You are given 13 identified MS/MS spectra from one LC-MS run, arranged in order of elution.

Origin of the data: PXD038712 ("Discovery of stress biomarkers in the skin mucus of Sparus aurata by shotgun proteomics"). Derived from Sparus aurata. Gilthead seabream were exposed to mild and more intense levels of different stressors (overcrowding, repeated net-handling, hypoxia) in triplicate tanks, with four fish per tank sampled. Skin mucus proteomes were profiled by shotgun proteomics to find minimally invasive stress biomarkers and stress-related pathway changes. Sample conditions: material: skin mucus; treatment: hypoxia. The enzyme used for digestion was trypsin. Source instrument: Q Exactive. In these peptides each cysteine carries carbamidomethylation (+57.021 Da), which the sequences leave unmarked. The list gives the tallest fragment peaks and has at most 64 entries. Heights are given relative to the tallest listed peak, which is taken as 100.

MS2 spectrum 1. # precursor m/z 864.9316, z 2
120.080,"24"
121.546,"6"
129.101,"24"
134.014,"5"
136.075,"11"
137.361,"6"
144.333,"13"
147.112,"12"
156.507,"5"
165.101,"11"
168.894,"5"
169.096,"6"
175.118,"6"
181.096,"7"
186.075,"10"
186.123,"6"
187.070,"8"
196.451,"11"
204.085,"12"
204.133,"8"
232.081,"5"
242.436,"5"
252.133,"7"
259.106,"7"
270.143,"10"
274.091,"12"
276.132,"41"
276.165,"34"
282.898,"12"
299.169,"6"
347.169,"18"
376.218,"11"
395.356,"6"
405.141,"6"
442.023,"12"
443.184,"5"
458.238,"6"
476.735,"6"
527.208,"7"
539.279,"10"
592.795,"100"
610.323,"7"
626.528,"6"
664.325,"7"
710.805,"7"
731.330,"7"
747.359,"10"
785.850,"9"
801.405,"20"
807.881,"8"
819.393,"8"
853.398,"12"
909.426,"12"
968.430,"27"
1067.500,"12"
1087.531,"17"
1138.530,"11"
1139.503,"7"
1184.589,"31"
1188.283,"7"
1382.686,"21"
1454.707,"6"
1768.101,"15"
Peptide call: FQAPTPPTAAPASTDTR
Chance of being right: 90%
Modified residues: none; Elemental formula: C75H117N21O26; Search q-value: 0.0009; Protein match: SH3-domain binding protein 1 (sh3bp1, A0A671UQA9); Species: Sparus aurata; Precursor neutral mass: 1727.849 Da
Annotated peaks: [(175.118, "y1"), (276.165, "y2"), (747.359, "y7"), (1087.531, "y11"), (1184.589, "y12"), (592.795, "y12^2+"), (1382.686, "y14"), (276.132, "b2"), (347.169, "b3"), (259.106, "b2-NH3"), (252.133, "int. APT-H2O"), (270.143, "int. APT"), (120.080, "immonium F")]

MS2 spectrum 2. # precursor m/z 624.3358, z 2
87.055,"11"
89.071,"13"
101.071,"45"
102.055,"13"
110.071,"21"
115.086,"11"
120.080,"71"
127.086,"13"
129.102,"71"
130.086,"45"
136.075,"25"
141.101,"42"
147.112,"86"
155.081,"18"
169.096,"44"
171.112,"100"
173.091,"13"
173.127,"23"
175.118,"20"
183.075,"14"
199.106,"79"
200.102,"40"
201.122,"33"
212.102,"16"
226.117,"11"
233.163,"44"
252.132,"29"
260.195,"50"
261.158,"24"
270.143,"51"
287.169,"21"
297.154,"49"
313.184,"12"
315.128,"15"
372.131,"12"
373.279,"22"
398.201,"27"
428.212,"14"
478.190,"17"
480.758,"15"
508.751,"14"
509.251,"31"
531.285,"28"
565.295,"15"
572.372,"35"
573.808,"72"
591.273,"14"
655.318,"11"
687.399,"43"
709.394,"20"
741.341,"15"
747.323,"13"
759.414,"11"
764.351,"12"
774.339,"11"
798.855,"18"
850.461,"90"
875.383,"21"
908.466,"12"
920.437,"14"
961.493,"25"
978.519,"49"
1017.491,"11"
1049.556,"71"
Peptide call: TPAQYDAQLLK
Chance of being right: 99%
Modified residues: none; Elemental formula: C56H90N14O18; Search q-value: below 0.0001; Precursor neutral mass: 1246.657 Da
Annotated peaks: [(147.112, "y1"), (260.195, "y2"), (373.279, "y3"), (572.372, "y5"), (687.399, "y6"), (850.461, "y7"), (978.519, "y8"), (1049.556, "y9"), (573.808, "y10^2+"), (199.106, "b2"), (270.143, "b3"), (398.201, "b4"), (747.323, "b7"), (875.383, "b8"), (129.102, "y1-H2O"), (130.086, "y1-NH3"), (961.493, "y8-NH3"), (480.758, "y8-H2O^2+"), (565.295, "y10-NH3^2+"), (252.132, "b3-H2O"), (171.112, "a2"), (141.101, "int. PA-CO"), (169.096, "int. PA"), (200.102, "int. AQ"), (297.154, "int. PAQ"), (313.184, "int. AQL"), (315.128, "int. DAQ"), (428.212, "int. DAQL"), (478.190, "int. AQYD"), (101.071, "immonium Q"), (136.075, "immonium Y")]

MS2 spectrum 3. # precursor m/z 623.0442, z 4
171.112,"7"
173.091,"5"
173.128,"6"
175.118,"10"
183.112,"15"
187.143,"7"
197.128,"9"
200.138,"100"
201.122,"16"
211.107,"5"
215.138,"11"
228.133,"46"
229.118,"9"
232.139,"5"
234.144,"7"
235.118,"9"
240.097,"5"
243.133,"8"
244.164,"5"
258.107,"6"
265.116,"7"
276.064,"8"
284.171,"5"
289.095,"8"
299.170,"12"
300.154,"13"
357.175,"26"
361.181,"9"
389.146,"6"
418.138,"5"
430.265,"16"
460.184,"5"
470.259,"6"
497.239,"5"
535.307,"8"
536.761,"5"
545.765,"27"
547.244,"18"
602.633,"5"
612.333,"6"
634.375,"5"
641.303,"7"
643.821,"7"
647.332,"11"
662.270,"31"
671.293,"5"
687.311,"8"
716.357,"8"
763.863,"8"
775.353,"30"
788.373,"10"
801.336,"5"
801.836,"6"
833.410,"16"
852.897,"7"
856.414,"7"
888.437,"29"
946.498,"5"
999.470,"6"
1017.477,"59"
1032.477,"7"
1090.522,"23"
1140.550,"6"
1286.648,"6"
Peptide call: NIALCDVCQEPVPHSDLQEHK
Chance of being right: 90%
Modified residues: only the fixed ones; Elemental formula: C104H165N31O36S2; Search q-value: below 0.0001; Protein match: TRAF-type zinc finger domain-containing protein 1 (trafd1, A0A671UX26); Species: Sparus aurata; Precursor neutral mass: 2488.148 Da
Annotated peaks: [(284.171, "y2"), (856.414, "y7"), (497.239, "y8^2+"), (1090.522, "y9"), (545.765, "y9^2+"), (1286.648, "y11"), (643.821, "y11^2+"), (228.133, "b2"), (299.170, "b3"), (687.311, "b6"), (536.761, "y9-H2O^2+"), (763.863, "y13-NH3^2+"), (211.107, "b2-NH3"), (200.138, "a2"), (389.146, "int. LCD"), (418.138, "int. CQE"), (460.184, "int. ALCD")]
Probable second peptide in the scan: NIELLDADEGR (2+, m/z 622.81): y1 175.118, y2 232.139, b3 357.175, y3 361.181, b4 470.259, y5 547.244, y6 662.270, y7 775.353, y8 888.437, y9 1017.477

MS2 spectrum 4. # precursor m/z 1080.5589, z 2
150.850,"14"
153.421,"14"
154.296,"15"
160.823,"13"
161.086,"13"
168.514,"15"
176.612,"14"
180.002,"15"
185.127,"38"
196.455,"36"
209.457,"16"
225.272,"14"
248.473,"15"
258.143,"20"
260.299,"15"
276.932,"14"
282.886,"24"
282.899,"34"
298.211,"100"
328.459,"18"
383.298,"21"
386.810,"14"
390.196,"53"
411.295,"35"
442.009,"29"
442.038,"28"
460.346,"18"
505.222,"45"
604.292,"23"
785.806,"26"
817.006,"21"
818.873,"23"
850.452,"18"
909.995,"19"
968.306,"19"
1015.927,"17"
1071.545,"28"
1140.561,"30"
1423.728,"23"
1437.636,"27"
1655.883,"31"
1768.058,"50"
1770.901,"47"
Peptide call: ALLLLAQGSRDESTTVDNEK
Chance of being right: 90%
Modified residues: none; Elemental formula: C90H154N26O35; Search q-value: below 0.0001; Protein match: Annexin (ANXA3, A0A671XI51); Species: Sparus aurata; Precursor neutral mass: 2159.103 Da
Annotated peaks: [(390.196, "y3"), (505.222, "y4"), (604.292, "y5"), (1437.636, "y13"), (818.873, "y15^2+"), (185.127, "b2"), (298.211, "b3"), (411.295, "b4"), (1655.883, "b16"), (1770.901, "b17"), (258.143, "y2-H2O"), (383.298, "a4"), (1071.545, "precursor-H2O^2+")]

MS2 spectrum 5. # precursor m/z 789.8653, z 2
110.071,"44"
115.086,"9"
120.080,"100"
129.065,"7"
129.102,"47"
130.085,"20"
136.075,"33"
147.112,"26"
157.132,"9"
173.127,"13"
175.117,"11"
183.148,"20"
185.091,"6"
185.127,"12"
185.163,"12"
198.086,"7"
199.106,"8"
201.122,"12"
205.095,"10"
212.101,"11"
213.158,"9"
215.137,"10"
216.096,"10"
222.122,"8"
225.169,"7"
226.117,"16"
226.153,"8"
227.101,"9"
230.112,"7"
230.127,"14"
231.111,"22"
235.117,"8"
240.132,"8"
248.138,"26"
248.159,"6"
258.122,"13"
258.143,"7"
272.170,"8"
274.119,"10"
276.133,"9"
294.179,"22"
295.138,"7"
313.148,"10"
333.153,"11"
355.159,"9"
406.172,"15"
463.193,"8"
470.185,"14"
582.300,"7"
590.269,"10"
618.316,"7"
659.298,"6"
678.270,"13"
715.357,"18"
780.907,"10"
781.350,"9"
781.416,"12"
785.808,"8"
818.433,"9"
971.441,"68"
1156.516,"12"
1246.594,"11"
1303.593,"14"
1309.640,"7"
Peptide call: QFFGQPNTSYDFK
Chance of being right: 99%
Modified residues: none; Elemental formula: C74H99N17O22; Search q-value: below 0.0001; Protein match: Structural maintenance of chromosomes protein (SMC2, A0A671YH47); Species: Sparus aurata; Precursor neutral mass: 1577.716 Da
Annotated peaks: [(147.112, "y1"), (294.179, "y2"), (659.298, "y5"), (971.441, "y8"), (1156.516, "y10"), (1303.593, "y11"), (276.133, "b2"), (129.102, "y1-H2O"), (130.085, "y1-NH3"), (258.122, "b2-H2O"), (406.172, "b3-NH3"), (463.193, "b4-NH3"), (590.269, "b5-H2O"), (248.138, "a2"), (781.350, "precursor-NH3^2+"), (198.086, "int. NT-H2O"), (205.095, "int. FG"), (212.101, "int. PN"), (216.096, "int. NT"), (226.117, "int. QP"), (295.138, "int. PNT-H2O"), (313.148, "int. PNT"), (333.153, "int. FGQ"), (678.270, "int. PNTSYD"), (120.080, "immonium F"), (136.075, "immonium Y")]

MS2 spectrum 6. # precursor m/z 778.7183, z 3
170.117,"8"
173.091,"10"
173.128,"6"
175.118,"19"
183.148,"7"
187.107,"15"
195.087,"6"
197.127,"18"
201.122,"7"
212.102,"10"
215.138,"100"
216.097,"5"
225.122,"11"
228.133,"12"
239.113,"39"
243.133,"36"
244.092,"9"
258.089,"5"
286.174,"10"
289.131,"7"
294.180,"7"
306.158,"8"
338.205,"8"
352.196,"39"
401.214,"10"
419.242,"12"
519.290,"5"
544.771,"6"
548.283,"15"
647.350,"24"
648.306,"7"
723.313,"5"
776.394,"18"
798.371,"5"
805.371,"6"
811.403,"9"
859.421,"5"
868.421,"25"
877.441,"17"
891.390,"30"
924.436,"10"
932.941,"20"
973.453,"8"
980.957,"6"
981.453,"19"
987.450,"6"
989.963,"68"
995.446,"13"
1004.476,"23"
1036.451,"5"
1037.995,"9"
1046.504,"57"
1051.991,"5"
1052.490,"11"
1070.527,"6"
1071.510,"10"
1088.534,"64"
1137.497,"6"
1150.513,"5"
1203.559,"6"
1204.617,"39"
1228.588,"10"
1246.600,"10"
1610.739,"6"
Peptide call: EIINENYRVDPNTEVEIMR
Chance of being right: 99%
Modified residues: none; Elemental formula: C99H160N28O35S; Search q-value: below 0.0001; Protein match: Envoplakin a (evpla, A0A671YGU6); Species: Sparus aurata; Precursor neutral mass: 2333.133 Da
Annotated peaks: [(175.118, "y1"), (306.158, "y2"), (419.242, "y3"), (548.283, "y4"), (647.350, "y5"), (776.394, "y6"), (877.441, "y7"), (1088.534, "y9"), (544.771, "y9^2+"), (1203.559, "y10"), (811.403, "y13^2+"), (868.421, "y14^2+"), (932.941, "y15^2+"), (989.963, "y16^2+"), (1046.504, "y17^2+"), (243.133, "b2"), (1246.600, "b10"), (289.131, "y2-NH3"), (1070.527, "y9-H2O"), (1071.510, "y9-NH3"), (924.436, "y15-NH3^2+"), (980.957, "y16-H2O^2+"), (981.453, "y16-NH3^2+"), (1037.995, "y17-NH3^2+"), (225.122, "b2-H2O"), (338.205, "b3-H2O"), (1228.588, "b10-H2O"), (215.138, "a2"), (212.102, "int. PN"), (216.097, "int. NT"), (228.133, "int. IN"), (244.092, "int. NE")]

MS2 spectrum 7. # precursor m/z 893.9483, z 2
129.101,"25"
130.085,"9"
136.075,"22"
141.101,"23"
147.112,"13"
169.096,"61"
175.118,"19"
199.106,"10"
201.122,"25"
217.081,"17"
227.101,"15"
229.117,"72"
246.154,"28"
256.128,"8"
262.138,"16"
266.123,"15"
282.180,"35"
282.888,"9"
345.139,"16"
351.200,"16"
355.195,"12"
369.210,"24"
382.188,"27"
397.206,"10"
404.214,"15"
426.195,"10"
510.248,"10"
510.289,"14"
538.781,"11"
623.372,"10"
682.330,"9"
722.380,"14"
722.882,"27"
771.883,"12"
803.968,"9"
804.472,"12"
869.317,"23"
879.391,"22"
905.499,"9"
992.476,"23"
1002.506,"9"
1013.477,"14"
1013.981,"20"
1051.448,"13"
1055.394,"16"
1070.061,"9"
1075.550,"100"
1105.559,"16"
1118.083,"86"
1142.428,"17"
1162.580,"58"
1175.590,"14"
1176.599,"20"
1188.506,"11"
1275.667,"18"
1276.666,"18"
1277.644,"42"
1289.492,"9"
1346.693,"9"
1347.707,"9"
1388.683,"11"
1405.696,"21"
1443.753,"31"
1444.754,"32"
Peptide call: LMHQTALLSTAMQDAR
Chance of being right: 99%
Modified residues: none; Elemental formula: C74H127N23O24S2; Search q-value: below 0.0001; Protein match: thioredoxin-disulfide reductase (NADPH) (TXNRD3, A0A671UZH0); Species: Sparus aurata; Precursor neutral mass: 1785.882 Da
Annotated peaks: [(175.118, "y1"), (246.154, "y2"), (879.391, "y8"), (992.476, "y9"), (1105.559, "y10"), (1176.599, "y11"), (1277.644, "y12"), (1405.696, "y13"), (771.883, "y14^2+"), (382.188, "b3"), (510.248, "b4"), (682.330, "b6"), (1388.683, "y13-NH3")]
Probable second peptide in the scan: VELPALSPTMQTGTIAR (2+, m/z 892.98): b2 229.117, b5 510.289, b6 623.372, y10 1075.550, y11 1162.580, y12 1275.667, y13 1346.693, y14 1443.753

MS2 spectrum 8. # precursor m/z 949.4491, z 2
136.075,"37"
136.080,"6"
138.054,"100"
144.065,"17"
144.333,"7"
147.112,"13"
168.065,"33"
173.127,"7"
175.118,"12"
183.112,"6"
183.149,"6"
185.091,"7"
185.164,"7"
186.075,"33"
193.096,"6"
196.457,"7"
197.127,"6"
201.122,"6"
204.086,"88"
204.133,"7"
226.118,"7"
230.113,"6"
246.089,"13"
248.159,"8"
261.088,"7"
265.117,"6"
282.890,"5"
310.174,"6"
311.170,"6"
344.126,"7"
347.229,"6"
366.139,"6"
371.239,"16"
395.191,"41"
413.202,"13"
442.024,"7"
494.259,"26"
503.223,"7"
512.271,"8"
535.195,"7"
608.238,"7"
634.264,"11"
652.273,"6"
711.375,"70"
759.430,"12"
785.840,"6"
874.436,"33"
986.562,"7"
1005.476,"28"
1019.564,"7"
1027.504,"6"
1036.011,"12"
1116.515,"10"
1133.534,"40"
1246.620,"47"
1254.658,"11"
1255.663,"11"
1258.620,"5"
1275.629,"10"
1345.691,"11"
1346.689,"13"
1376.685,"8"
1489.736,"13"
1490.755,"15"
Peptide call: MGGYGSVIQMYPGGEPVR
Chance of being right: 99%
Modified residues: none; Elemental formula: C83H128N22O25S2; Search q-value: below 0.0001; Protein match: tRNA (adenine(58)-N(1))-methyltransferase non-catalytic subunit TRM6 (TRMT6, A0A671U5F9); Species: Sparus aurata; Precursor neutral mass: 1896.884 Da
Annotated peaks: [(175.118, "y1"), (371.239, "y3"), (711.375, "y7"), (874.436, "y8"), (1005.476, "y9"), (1133.534, "y10"), (1246.620, "y11"), (1345.691, "y12"), (1489.736, "y14"), (246.089, "b3"), (652.273, "b7"), (1116.515, "y10-NH3"), (535.195, "b6-H2O"), (634.264, "b7-H2O"), (136.075, "immonium Y"), (1346.689, "y12 M+1")]

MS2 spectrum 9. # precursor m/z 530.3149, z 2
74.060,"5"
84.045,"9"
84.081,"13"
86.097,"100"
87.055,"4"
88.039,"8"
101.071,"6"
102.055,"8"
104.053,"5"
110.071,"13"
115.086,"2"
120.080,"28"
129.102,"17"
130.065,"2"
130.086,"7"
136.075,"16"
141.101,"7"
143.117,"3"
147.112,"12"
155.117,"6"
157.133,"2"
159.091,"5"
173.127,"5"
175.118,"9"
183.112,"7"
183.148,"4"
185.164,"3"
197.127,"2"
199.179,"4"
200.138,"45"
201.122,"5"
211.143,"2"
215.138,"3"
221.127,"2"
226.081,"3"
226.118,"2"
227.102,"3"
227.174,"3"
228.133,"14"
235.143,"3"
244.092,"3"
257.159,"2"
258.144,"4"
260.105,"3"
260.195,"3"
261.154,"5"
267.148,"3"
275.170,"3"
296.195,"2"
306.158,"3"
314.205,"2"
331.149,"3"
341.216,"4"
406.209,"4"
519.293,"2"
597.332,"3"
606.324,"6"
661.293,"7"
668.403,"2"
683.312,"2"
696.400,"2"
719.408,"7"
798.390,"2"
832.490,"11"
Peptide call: NILLSLMQK
Chance of being right: 90%
Other possibilities: VQLPTNFLK [5%]
Different peptides fit this precursor.
Modified residues: none; Elemental formula: C47H86N12O13S; Precursor neutral mass: 1058.615 Da
Annotated peaks (best match): [(147.112, "y1"), (275.170, "y2"), (406.209, "y3"), (519.293, "y4"), (606.324, "y5"), (719.408, "y6"), (832.490, "y7"), (228.133, "b2"), (341.216, "b3"), (129.102, "y1-H2O"), (130.086, "y1-NH3"), (257.159, "y2-H2O"), (258.144, "y2-NH3"), (87.055, "a1"), (200.138, "a2"), (173.127, "int. LS-CO"), (183.112, "int. LS-H2O"), (199.179, "int. IL-CO"), (201.122, "int. LS"), (227.174, "int. IL"), (260.105, "int. MQ"), (296.195, "int. LLS-H2O"), (314.205, "int. LLS"), (84.045, "immonium Q-NH3"), (84.081, "immonium K-NH3"), (86.097, "immonium L/I"), (101.071, "immonium Q"), (104.053, "immonium M")]

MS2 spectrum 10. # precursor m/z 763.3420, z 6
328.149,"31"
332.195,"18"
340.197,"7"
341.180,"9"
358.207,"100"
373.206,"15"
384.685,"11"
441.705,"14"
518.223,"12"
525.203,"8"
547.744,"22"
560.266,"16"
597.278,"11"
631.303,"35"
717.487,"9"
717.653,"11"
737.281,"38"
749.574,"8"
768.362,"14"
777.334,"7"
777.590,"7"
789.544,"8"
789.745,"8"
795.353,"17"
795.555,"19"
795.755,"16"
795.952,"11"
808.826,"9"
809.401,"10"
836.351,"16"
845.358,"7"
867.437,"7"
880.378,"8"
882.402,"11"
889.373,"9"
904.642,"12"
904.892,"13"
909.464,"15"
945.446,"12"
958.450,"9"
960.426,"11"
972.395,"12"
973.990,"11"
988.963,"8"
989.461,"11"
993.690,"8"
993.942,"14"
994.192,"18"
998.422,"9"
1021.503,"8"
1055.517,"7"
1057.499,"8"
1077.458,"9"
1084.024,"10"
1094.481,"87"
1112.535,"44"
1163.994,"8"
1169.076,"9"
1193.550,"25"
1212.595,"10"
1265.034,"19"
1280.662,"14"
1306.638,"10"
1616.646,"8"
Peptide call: YLPTEPGEYAIHVTCDEEDIEHSPFMAHIVPDNHASDPNK
Chance of being right: 90%
Modified residues: only the fixed ones; Elemental formula: C200H292N52O68S2; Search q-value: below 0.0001; Protein match: Filamin B (FLNB, A0A671XTP3); Species: Sparus aurata; Precursor neutral mass: 4574.008 Da
Annotated peaks: [(358.207, "y3"), (560.266, "y5"), (631.303, "y6"), (768.362, "y7"), (384.685, "y7^2+"), (882.402, "y8"), (441.705, "y8^2+"), (1094.481, "y10"), (547.744, "y10^2+"), (1193.550, "y11"), (597.278, "y11^2+"), (1306.638, "y12"), (945.446, "y17^2+"), (988.963, "y18^2+"), (1057.499, "y19^2+"), (340.197, "y3-H2O"), (341.180, "y3-NH3"), (1077.458, "y10-NH3"), (328.149, "int. PTE"), (518.223, "int. PGEYA"), (989.461, "y18^2+ M+1")]

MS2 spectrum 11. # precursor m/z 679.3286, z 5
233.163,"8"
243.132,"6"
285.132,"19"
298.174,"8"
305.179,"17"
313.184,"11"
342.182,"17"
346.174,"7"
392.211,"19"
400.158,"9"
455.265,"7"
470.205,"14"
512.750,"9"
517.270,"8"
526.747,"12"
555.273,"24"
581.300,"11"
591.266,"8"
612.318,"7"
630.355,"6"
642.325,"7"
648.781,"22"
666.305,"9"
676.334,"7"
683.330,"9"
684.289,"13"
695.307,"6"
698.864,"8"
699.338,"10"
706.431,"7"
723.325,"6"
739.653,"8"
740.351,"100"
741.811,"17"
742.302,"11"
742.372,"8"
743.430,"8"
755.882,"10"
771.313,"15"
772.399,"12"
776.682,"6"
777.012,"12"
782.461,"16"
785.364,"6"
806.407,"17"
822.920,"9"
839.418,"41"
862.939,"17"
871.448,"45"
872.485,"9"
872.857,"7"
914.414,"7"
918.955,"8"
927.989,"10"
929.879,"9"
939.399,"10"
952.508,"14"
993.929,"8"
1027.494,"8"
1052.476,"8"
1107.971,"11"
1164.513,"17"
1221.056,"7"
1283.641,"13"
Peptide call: FHDFHSPALEDADFDNKPMLLLVGQYSTGK
Chance of being right: 99%
Modified residues: none; Elemental formula: C154H226N38O47S; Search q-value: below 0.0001; Protein match: EH domain-containing protein 1 (EHD1, A0A671WGY5); Species: Sparus aurata; Precursor neutral mass: 3391.607 Da
Annotated peaks: [(305.179, "y3"), (392.211, "y4"), (555.273, "y5"), (683.330, "y6"), (740.351, "y7"), (839.418, "y8"), (952.508, "y9"), (285.132, "b2"), (400.158, "b3"), (684.289, "b5"), (771.313, "b6"), (939.399, "b8"), (470.205, "b8^2+"), (1052.476, "b9"), (526.747, "b9^2+"), (591.266, "b10^2+"), (648.781, "b11^2+"), (741.811, "b13^2+"), (872.857, "b15^2+"), (929.879, "b16^2+"), (993.929, "b17^2+"), (695.307, "b18^3+"), (1107.971, "b19^2+"), (1164.513, "b20^2+"), (776.682, "b20^3+"), (1221.056, "b21^2+"), (666.305, "y6-NH3"), (723.325, "y7-NH3"), (243.132, "int. LE"), (342.182, "int. PML"), (455.265, "int. PMLL"), (777.012, "b20^3+ M+1")]

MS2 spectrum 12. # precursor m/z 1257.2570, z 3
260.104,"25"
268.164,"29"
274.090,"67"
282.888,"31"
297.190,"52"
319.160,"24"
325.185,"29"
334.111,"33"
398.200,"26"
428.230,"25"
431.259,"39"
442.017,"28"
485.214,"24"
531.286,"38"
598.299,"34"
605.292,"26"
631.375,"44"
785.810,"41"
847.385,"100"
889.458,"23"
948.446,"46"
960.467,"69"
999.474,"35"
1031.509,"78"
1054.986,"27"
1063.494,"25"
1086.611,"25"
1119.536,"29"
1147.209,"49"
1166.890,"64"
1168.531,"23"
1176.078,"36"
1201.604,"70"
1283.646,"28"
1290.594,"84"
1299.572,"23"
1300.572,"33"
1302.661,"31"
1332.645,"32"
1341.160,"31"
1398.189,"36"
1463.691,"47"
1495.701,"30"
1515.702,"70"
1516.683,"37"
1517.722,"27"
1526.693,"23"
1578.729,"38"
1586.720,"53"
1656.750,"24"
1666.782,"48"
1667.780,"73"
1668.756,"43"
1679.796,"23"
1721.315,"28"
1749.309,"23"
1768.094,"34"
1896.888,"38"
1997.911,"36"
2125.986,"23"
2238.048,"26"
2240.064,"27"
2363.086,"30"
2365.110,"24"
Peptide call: AAMGPGISCMNDLTIIQTTQGFCHYLEESLGNLK
Chance of being right: 90%
Modified residues: only the fixed ones; Elemental formula: C161H257N43O53S4; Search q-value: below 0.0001; Protein match: Phosphoglucomutase 2 (PGM2, A0A671TY70); Species: Sparus aurata; Precursor neutral mass: 3768.749 Da
Annotated peaks: [(431.259, "y4"), (631.375, "y6"), (889.458, "y8"), (1302.661, "y11"), (1666.782, "y14"), (948.446, "y16^2+"), (2238.048, "y19"), (1119.536, "y19^2+"), (1176.078, "y20^2+"), (1586.720, "y27^2+"), (485.214, "b6"), (598.299, "b7"), (1667.780, "y14 M+1")]

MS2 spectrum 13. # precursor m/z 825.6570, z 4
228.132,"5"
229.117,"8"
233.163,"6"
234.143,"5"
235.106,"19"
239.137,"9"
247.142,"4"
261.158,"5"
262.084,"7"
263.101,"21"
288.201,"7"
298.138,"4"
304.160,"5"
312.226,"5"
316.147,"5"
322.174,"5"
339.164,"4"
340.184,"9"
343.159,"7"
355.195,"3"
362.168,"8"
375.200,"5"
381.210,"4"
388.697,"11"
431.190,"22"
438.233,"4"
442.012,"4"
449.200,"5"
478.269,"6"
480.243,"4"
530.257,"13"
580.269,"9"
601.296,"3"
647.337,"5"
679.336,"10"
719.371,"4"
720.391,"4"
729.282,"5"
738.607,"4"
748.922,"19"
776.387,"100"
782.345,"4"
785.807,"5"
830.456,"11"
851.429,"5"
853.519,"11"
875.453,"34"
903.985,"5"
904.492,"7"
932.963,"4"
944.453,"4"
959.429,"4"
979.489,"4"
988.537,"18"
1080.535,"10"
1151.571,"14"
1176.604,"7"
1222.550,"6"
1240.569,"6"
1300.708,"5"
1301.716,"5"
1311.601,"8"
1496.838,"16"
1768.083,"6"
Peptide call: DFVSVVAMGGNYLLNVGANSDGMIVPVFEER
Chance of being right: 90%
Modified residues: none; Elemental formula: C146H227N37O46S2; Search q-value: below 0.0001; Protein match: Alpha-L-fucosidase (FUCA1, A0A671U1Y4); Species: Sparus aurata; Precursor neutral mass: 3298.599 Da
Annotated peaks: [(304.160, "y2"), (580.269, "y4"), (679.336, "y5"), (776.387, "y6"), (388.697, "y6^2+"), (875.453, "y7"), (438.233, "y7^2+"), (988.537, "y8"), (1176.604, "y10"), (263.101, "b2"), (362.168, "b3"), (449.200, "b4"), (647.337, "b6"), (1240.569, "b12"), (431.190, "b4-H2O"), (530.257, "b5-H2O"), (1222.550, "b12-H2O"), (235.106, "a2"), (228.132, "int. LN"), (247.142, "int. FV")]